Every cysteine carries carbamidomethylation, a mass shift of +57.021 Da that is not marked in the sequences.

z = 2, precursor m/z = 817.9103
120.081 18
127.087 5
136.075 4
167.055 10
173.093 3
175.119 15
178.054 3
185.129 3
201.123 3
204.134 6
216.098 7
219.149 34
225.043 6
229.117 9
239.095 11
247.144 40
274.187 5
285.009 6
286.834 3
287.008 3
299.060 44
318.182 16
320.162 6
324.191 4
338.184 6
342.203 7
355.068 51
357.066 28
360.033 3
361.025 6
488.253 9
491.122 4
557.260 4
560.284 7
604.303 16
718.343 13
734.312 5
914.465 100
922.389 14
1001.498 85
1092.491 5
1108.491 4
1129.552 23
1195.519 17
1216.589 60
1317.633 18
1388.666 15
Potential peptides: {"VFATSQSPVNSNEVR": "99%"}
Elemental formula: C69H111N21O25; Monoisotopic mass: 1633.8060 Da; Precursor mass error: +0.0 ppm; Matched intensity: 65%; Backbone bonds with an ion: 10 of 14; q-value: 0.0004; Measured neutral mass: 1633.806 Da; Residues the ladder does not order: V1-F2, P8-V9, S11-E13
Peak annotations: 175.119 = y1+ | 274.187 = y2+ | 604.303 = y5+ | 718.343 = y6+ | 914.465 = y8+ | 1001.498 = y9+ | 1129.552 = y10+ | 1216.589 = y11+ | 1317.633 = y12+ | 1388.666 = y13+ | 247.144 = b2+ | 318.182 = b3+ | 488.253 = b5-H2O+ | 219.149 = a2+ | 173.093 = int AT | 201.123 = int EV-CO | 216.098 = int SQ | 229.117 = int EV | 320.162 = int FAT | 120.081 = Imm-F

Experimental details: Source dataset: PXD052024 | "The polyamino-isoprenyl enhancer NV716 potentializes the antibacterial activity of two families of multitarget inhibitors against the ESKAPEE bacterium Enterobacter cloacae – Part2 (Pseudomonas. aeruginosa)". Biological source: Pseudomonas aeruginosa BWHPSA046. Sample details: strain: PAO1; material: total cell lysate; extract: streptavidin enrichment of desthiobiotin-clicked proteins. Protein cleavage by trypsin. The mass spectrometer was Q Exactive Plus. Fragments with a clear isotope pattern were recalculated as singly charged ions.